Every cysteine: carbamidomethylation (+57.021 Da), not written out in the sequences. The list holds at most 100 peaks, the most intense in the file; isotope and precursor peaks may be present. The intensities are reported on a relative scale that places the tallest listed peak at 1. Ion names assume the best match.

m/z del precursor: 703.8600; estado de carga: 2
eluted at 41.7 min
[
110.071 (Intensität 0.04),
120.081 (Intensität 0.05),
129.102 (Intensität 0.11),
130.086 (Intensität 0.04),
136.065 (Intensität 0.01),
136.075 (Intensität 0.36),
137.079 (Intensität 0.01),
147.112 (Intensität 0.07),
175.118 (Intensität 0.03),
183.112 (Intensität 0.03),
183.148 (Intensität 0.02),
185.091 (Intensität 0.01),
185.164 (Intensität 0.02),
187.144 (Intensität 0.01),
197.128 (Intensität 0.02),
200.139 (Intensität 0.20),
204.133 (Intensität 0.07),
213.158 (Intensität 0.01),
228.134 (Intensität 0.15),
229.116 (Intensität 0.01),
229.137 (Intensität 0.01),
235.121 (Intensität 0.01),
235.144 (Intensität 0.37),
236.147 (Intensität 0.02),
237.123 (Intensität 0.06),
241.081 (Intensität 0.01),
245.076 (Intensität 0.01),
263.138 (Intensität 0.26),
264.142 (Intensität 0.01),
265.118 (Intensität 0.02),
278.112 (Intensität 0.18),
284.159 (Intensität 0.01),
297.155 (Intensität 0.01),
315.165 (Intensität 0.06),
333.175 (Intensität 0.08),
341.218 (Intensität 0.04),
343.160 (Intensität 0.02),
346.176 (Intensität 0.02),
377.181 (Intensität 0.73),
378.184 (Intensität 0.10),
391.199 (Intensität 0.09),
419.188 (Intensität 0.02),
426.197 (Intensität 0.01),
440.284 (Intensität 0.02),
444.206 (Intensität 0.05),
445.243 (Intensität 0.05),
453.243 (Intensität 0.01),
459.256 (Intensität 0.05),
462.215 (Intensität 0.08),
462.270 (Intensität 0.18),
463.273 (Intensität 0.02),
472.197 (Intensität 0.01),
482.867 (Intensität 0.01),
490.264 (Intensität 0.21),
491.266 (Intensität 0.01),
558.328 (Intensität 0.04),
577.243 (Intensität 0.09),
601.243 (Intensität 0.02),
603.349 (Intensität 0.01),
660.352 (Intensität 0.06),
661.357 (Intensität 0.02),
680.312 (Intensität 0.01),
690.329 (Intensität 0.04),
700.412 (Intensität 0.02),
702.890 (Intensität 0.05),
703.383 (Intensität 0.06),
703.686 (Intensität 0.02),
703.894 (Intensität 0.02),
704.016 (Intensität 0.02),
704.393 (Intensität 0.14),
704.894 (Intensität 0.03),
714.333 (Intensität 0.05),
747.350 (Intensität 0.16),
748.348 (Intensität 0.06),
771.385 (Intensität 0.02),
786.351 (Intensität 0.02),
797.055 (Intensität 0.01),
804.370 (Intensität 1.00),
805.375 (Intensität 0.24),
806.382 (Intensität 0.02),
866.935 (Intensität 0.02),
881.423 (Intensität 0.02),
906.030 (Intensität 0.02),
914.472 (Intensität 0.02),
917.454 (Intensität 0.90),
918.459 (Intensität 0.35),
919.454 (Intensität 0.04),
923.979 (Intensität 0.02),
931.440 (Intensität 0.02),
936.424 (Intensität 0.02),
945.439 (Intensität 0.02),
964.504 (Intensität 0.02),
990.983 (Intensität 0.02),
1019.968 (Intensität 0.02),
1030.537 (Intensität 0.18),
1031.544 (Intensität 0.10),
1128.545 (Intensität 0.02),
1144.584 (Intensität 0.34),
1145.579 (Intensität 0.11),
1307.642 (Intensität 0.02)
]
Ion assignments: 147.112: y1; 204.133: y2; 333.175: y3; 462.215: y4; 577.243: y5; 690.329: y6; 747.350: y7; 804.370: y8; 917.454: y9; 1030.537: y10; 1144.584: y11; 1307.642: y12; 263.138: b2; 377.181: b3; 490.264: b4; 603.349: b5; 129.102: y1-H2O; 130.086: y1-NH3; 315.165: y3-H2O; 444.206: y4-H2O; 235.144: a2; 462.270: a4; 200.139: int(NI-CO); 228.134: int(NI); 229.116: int(LD); 245.076: int(DE); 278.112: int(YN); 341.218: int(NII); 343.160: int(GGLD); 391.199: int(YNI); 136.075: Y immonium; 137.079: Y immonium isotope; 229.137: int(NI) isotope; 236.147: a2 isotope; 264.142: b2 isotope; 378.184: b3 isotope; 463.273: a4 isotope; 491.266: b4 isotope; 748.348: y7 isotope; 805.375: y8 isotope; 806.382: y8 2nd isotope; 918.459: y9 isotope; 1031.544: y10 isotope; 1145.579: y11 isotope
Potential peptides:
  VYNIIGGLDEEGK: secure
Calculated mass: 1405.7089 Da | Precursor error: -2.5 ppm | Intensity explained: 83% | Bonds covered: 12 of 12 | Protein match: Proteasome subunit beta type-1 (PSMB1, P20618) | Organism: Homo sapiens | Order not shown by the fragments: none

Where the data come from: The sample derives from Homo sapiens. The fragments were produced by HCD.